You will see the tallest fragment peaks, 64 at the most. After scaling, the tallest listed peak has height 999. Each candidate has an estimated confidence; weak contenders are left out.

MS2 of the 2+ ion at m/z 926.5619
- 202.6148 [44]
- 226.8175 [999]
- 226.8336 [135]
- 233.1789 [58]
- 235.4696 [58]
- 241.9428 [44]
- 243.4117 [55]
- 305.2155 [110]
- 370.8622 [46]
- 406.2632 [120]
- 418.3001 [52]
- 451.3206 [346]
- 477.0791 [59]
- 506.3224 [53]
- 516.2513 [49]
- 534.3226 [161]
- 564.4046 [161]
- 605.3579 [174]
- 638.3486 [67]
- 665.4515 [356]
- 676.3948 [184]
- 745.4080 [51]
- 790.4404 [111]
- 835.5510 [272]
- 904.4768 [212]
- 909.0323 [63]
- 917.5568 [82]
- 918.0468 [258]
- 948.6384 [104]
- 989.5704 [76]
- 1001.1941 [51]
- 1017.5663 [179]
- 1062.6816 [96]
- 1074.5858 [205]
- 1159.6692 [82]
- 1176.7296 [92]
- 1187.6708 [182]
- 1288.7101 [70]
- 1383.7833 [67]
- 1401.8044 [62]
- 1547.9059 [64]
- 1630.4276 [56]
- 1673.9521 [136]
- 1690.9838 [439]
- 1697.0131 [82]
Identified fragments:
451.3206 y1
564.4046 y2
665.4515 y3
835.5510 y5
948.6384 y6
1062.6816 y7
1176.7296 y8
406.2632 b1
534.3226 b2
605.3579 b3
676.3948 b4
790.4404 b5
904.4768 b6
1017.5663 b7
1074.5858 b8
1187.6708 b9
1288.7101 b10
1401.8044 b11
1383.7833 b11-H2O
506.3224 a2
989.5704 a7
1159.6692 a9
917.5568 precursor-H2O^2
918.0468 precursor-NH3^2
305.2155 cleaved tag
Top hit: (tmtpro)-TQAANNLGITIK(tmtpro)
Match confidence: very high
Modifications: a TMTpro tag on the N-terminus and a TMTpro tag on K12 | Molecular formula: C69[13C]14H144N18[15N]4O24 | Calculated monoisotopic mass: 1851.1075 Da | Precursor error: +0.9 ppm | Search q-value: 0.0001 | Order taken from the database: none

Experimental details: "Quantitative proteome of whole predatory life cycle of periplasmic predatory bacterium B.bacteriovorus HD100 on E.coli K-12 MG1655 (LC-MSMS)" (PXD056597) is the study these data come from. Sample source (organism): Bdellovibrio bacteriovorus HD100. Sample conditions: strain: HD100 and K-12 MG1655; material: cell pellet; genotype: wild type; medium: Ca/HEPES buffer. Digestion: trypsin. Spectra from Orbitrap Fusion Lumos.